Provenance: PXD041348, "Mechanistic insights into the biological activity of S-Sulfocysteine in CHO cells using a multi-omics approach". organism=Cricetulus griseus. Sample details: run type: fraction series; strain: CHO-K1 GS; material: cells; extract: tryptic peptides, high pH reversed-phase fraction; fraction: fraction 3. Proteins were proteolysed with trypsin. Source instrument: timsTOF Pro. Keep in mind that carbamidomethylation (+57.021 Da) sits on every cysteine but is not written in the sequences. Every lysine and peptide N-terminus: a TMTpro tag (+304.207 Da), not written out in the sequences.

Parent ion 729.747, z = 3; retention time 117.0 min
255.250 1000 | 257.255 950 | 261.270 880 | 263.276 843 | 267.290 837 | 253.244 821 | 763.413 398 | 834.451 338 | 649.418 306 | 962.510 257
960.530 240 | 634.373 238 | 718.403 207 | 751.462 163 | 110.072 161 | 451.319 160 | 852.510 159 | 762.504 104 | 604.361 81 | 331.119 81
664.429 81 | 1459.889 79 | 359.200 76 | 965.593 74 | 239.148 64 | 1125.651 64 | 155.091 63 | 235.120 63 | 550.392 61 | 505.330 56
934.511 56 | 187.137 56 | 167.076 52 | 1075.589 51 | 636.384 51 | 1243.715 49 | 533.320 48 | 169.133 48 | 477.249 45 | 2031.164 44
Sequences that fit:
* SLEEAQLM(ox)LTSNVK: firm, 99%
Modifications: oxidation on M8
Monoisotopic mass: 2186.2114 Da
Intensity explained: 22%
Bond coverage: 12 of 13
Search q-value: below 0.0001
Observed mass: 2186.219 Da
Order taken from the database: S1-L2
Peak annotations: 763.413 is b4; 834.451 is b5; 962.510 is b6; 634.373 is b3; 751.462 is y4; 451.319 is y1; 852.510 is y5; 664.429 is y3; 965.593 is y6; 550.392 is y2; 505.330 is b2; 934.511 is a6; 1075.589 is b7
Further peaks fit a co-eluting peptide: DLANLEVPHELPTK/3 at m/z 728.76, with 604.361 is b3; 649.418 is y3; 718.403 is b4; 762.504 is y4; 960.530 is b6; 1125.651 is y7